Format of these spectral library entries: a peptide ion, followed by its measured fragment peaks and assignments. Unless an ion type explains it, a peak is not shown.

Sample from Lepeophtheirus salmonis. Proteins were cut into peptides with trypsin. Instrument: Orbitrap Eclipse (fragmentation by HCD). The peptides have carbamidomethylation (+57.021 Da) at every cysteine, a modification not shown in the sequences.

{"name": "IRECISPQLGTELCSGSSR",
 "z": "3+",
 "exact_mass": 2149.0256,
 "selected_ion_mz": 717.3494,
 "ions": {"158.0912": [78, "y1-NH3"], "175.1177": [351, "y1"], "226.1173": [380, "int(PQ)"], "262.1503": [127, "y2"], "313.1495": [87, "int(SPQ)"], "371.1855": [77, "b6-H2O 2+"], "380.1935": [122, "b6 2+"], "406.2032": [177, "y4"], "439.1934": [120, "y8-H2O 2+"], "492.7500": [193, "b8 2+"], "493.2377": [414, "y5"], "518.2272": [76, "y10-H2O 2+"], "549.2917": [141, "b9 2+"], "559.2634": [86, "b4"], "644.3528": [97, "a5"], "653.2671": [761, "y6"], "672.3502": [334, "b5"], "683.8424": [111, "b12-H2O 2+"], "687.3311": [161, "y13-H2O 2+"], "687.8235": [101, "y13-NH3 2+"], "696.3318": [203, "y13 2+"], "711.3444": [103, "p-H2O 3+"], "741.3721": [213, "b6-H2O"], "759.3818": [996, "b6"], "766.3511": [654, "y7"], "895.3944": [380, "y8"], "956.4951": [91, "a8"], "984.4927": [765, "b8"], "996.4446": [301, "y9"], "1035.4523": [361, "y10-H2O"], "1053.4635": [999, "y10"], "1069.5795": [78, "a9"], "1097.5771": [268, "b9"], "1148.5392": [151, "y11-H2O"], "1154.6014": [183, "b10"], "1166.5483": [257, "y11"], "1255.6447": [67, "b11"], "1384.6893": [94, "b12"]}}
Confidence: firm, 99%

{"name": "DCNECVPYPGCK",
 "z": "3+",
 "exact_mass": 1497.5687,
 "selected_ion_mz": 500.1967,
 "ions": {"129.1019": [12, "y1-H2O"], "133.0428": [48, "imm(C(cam))"], "136.0755": [62, "imm(Y)"], "226.0820": [15, "int(NE-H2O)"], "231.1123": [48, "y4 2+"], "233.1284": [195, "int(PY-CO)"], "244.0928": [50, "int(NE)"], "261.1230": [85, "int(PY)"], "275.0809": [17, "int(CN)"], "276.0651": [84, "b2"], "289.1324": [14, "y2-H2O"], "290.0805": [10, "int(EC)"], "307.1438": [85, "y2"], "315.1125": [102, "int(PGC)"], "361.1711": [89, "y6 2+"], "364.1653": [72, "y3"], "386.1122": [19, "int(CNE-H2O)"], "390.1082": [60, "b3"], "404.1240": [110, "int(CNE)"], "443.2073": [46, "y4-H2O"], "461.2182": [999, "y4"], "491.1566": [19, "a4"], "502.1262": [24, "b4-NH3"], "519.1509": [213, "b4"], "575.2291": [12, "int(PYPGC)"], "624.2809": [102, "y5"], "651.1888": [16, "a5"], "661.1711": [16, "b5-H2O"], "662.1556": [53, "b5-NH3"], "679.1811": [142, "b5"], "721.3334": [473, "y6"], "761.2266": [22, "b6-NH3"], "778.2496": [47, "b6"]}}
Confidence: firm, 99%

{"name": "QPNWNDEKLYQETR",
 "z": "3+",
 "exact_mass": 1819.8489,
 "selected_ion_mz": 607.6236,
 "ions": {"136.0752": [166, "imm(Y)"], "159.0913": [81, "imm(W)"], "175.1187": [82, "y1"], "208.1077": [140, "b2-H2O"], "209.0916": [103, "b2-NH3"], "230.0769": [47, "int(ND)"], "273.1345": [84, "int(NW-CO)"], "276.1664": [308, "y2"], "301.1297": [68, "int(NW)"], "323.1351": [294, "b3-NH3"], "348.6713": [37, "y5 2+"], "359.1197": [42, "int(NDE)"], "405.2095": [213, "y3"], "469.2594": [130, "y7 2+"], "509.2160": [63, "b4-NH3"], "515.2520": [41, "y4-H2O"], "516.2454": [77, "y4-NH3"], "524.7747": [139, "y8-H2O 2+"], "533.2678": [517, "y4"], "533.7802": [223, "y8 2+"], "554.2653": [122, "b9-H2O 2+"], "564.9389": [50, "y13 3+"], "591.2911": [153, "y9 2+"], "601.6202": [998, "p-H2O 3+"], "639.3054": [39, "y10-H2O 2+"], "639.8015": [113, "y10-NH3 2+"], "648.3156": [473, "y10 2+"], "696.3307": [999, "y5"], "732.8398": [55, "y11-NH3 2+"], "733.3425": [63, "y11-NH3 2+ M+1"], "737.2996": [295, "b6-H2O"], "741.3550": [228, "y11 2+"], "789.8672": [65, "y12-NH3 2+"], "798.3766": [221, "y12 2+"], "809.4141": [582, "y6"], "846.8953": [44, "y13 2+"], "866.3427": [257, "b7-H2O"], "937.5095": [111, "y7"], "994.4338": [102, "b8-H2O"], "1066.5499": [45, "y8"], "1108.5045": [85, "b9-NH3"], "1181.5760": [37, "y9"]}}
Confidence: firm, 99%